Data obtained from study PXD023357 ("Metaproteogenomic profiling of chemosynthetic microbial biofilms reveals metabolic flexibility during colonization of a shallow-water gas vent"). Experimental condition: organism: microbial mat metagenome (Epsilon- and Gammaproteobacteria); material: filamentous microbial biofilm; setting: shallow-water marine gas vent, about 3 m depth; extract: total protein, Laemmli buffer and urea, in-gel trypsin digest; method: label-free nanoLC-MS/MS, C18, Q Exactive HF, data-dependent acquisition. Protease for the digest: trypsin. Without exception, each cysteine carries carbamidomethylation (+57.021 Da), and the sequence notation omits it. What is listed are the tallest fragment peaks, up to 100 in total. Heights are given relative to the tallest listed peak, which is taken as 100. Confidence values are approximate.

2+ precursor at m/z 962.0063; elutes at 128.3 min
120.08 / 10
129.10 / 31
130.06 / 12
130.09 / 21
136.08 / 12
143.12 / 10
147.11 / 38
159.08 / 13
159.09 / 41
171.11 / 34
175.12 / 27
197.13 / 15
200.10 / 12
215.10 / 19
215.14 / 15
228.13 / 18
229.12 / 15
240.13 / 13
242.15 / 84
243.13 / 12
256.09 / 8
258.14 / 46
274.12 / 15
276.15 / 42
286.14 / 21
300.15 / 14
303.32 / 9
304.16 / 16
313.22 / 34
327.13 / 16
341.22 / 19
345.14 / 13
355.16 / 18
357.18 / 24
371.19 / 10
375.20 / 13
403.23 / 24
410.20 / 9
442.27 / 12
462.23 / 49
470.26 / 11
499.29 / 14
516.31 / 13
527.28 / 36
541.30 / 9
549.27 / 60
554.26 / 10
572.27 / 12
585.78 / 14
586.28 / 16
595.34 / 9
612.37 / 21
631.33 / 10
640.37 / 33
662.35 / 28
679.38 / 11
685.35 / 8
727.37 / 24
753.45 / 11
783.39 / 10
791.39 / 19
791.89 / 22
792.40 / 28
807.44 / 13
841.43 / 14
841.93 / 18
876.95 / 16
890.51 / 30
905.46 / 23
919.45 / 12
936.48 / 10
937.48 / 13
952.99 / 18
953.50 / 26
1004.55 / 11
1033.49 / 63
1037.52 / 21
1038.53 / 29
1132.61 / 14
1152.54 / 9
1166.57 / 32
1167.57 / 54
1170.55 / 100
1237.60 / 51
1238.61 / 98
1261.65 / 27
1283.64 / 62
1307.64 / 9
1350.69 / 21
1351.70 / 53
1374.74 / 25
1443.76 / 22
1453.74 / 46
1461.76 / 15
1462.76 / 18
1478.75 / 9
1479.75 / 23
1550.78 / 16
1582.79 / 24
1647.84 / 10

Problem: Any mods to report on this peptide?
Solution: No, nothing to report.

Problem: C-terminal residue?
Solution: That is lysine (K).

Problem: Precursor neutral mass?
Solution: Multiplying (m/z − 1.00728) by 2 gives a neutral mass of 1921.998 Da.

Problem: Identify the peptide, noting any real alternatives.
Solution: IGAVEGLLHNQELSWEK, 0.99

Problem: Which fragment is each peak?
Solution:
  1170.55 y9+
  242.15 b3+
  1033.49 y8+
  1283.64 y10+
  549.27 y4+
  462.23 y3+
  258.14 y2-H2O+
  1453.74 y12+
  276.15 y2+
  159.09 Imm-W
  147.11 y1+
  527.28 b6+
  313.22 a4+
  171.11 b2+
  640.37 b7+
  129.10 y1-H2O+
  890.51 b9+
  662.35 y5+
  792.40 y13++ iso1
  1261.65 b12+
  953.50 precursor-NH3++
  1374.74 b13+
  1582.79 y13+
  727.37 y12++
  357.18 int. GAVE
  905.46 y16++
  1443.76 b14-H2O+
  791.89 y13++
  612.37 a7+
  286.14 int. VEG
  130.09 y1-NH3+
  341.22 b4+
  791.39 y6+
  1462.76 b14+ iso1
  952.99 precursor-H2O++
  841.93 y14++ iso1
  228.13 int. GAV
  876.95 y15++
  586.28 y9++ iso1
  1461.76 b14+
  215.14 int. EL-CO
  229.12 int. VE
  274.12 int. SW
  585.78 y9++
  300.15 int. AVE
  499.29 a6+
  841.43 y14++
  1132.61 b11+
  919.45 y7+
  243.13 int. EL
  442.27 a5+
  470.26 b5+
  1004.55 b10+
  753.45 b8+
  371.19 int. QEL
  631.33 b12++
  1647.84 b15+
  143.12 a2+
  783.39 y13-NH3++
  1152.54 y9-H2O+

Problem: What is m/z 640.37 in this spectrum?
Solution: The ion observed at m/z 640.37 is b7+. It represents the first 7 residues (IGAVEGL), charge 1+.

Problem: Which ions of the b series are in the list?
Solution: b2, b3, b4, b5, b6, b7, b8, b9, b10, b11, b12, b13, b14 and b15.

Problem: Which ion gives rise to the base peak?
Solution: What appears at m/z 1170.55 is y9+, namely the last 9 residues (HNQELSWEK), charge 1+.

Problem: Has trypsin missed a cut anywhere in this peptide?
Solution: None present.